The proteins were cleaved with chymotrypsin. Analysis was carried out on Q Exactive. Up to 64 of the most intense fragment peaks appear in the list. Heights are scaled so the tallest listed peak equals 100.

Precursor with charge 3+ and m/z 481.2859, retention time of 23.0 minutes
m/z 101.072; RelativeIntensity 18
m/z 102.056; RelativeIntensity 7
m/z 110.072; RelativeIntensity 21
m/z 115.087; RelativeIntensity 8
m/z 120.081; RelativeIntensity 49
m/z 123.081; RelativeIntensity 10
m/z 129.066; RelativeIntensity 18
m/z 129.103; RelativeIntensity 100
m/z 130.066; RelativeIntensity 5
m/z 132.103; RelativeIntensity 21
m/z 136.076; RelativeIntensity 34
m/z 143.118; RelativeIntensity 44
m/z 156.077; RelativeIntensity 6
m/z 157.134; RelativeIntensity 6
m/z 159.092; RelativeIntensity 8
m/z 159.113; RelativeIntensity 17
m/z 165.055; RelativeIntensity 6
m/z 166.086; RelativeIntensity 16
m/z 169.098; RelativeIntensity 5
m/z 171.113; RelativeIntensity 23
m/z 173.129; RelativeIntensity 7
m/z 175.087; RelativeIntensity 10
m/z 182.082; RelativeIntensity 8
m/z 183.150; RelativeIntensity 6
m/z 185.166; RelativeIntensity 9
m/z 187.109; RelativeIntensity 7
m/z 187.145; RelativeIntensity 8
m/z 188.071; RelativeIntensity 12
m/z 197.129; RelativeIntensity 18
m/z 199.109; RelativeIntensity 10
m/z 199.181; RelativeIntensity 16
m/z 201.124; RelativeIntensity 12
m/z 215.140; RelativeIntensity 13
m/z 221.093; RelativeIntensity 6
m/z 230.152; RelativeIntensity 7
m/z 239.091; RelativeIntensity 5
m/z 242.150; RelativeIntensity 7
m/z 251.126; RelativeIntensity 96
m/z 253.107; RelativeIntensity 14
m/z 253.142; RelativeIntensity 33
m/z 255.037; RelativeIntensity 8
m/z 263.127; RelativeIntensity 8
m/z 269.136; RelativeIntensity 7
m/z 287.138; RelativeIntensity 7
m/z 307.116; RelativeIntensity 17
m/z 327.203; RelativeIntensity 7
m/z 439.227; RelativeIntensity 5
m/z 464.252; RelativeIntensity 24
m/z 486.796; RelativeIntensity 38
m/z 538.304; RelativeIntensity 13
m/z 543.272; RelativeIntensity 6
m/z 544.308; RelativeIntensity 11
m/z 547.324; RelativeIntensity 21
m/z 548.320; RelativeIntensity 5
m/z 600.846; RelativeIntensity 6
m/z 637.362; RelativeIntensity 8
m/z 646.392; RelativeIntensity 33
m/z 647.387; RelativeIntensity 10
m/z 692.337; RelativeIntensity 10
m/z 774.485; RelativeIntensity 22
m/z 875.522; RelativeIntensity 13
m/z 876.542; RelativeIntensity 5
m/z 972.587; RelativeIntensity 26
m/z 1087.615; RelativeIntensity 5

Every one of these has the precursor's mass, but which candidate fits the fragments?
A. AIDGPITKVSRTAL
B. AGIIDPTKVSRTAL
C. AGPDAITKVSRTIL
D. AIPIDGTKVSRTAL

B.

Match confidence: 99%
Fragment assignments: 132.10 is y1+ | 547.32 is y5+ | 646.39 is y6+ | 774.49 is y7+ | 875.52 is y8+ | 972.59 is y9+ | 486.80 is y9++ | 1087.62 is y10+ | 544.31 is y10++ | 600.85 is y11++ | 129.07 is b2+ | 242.15 is b3+ | 101.07 is a2+ | 327.20 is internal PTK